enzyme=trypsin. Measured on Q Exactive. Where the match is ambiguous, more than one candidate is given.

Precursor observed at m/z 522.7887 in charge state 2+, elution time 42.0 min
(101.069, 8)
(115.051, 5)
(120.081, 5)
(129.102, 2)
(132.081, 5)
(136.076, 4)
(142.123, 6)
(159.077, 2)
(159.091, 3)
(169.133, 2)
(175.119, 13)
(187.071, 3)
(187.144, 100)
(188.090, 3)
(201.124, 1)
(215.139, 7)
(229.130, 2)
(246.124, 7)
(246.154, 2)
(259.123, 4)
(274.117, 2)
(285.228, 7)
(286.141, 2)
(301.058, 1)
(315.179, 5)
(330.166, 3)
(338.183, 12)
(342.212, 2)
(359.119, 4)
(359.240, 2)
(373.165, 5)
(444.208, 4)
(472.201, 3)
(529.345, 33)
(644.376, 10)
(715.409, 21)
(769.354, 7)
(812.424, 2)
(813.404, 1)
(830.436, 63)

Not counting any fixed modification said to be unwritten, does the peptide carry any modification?
Nope.

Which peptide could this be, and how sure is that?
TIDADGLLAR
Reliability: fairly high
Competing matches: none close

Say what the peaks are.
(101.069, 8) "n/a"
(115.051, 5) "n/a"
(120.081, 5) "n/a"
(129.102, 2) "n/a"
(132.081, 5) "n/a"
(136.076, 4) "n/a"
(142.123, 6) "n/a"
(159.077, 2) "int(DA-CO)"
(159.091, 3) "n/a"
(169.133, 2) "n/a"
(175.119, 13) "y1"
(187.071, 3) "int(DA)"
(187.144, 100) "a2"
(188.090, 3) "n/a"
(201.124, 1) "n/a"
(215.139, 7) "b2"
(229.130, 2) "y2-NH3"
(246.124, 7) "n/a"
(246.154, 2) "y2"
(259.123, 4) "n/a"
(274.117, 2) "n/a"
(285.228, 7) "n/a"
(286.141, 2) "int(DGL)"
(301.058, 1) "n/a"
(315.179, 5) "n/a"
(330.166, 3) "b3"
(338.183, 12) "n/a"
(342.212, 2) "y3-NH3"
(359.119, 4) "int(DADG)"
(359.240, 2) "y3"
(373.165, 5) "n/a"
(444.208, 4) "n/a"
(472.201, 3) "n/a"
(529.345, 33) "y5"
(644.376, 10) "y6"
(715.409, 21) "y7"
(769.354, 7) "n/a"
(812.424, 2) "y8-H2O"
(813.404, 1) "y8-NH3"
(830.436, 63) "y8"

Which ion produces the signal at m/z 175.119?
That peak, m/z 175.119, is y1: the last residue (R), charge 1+.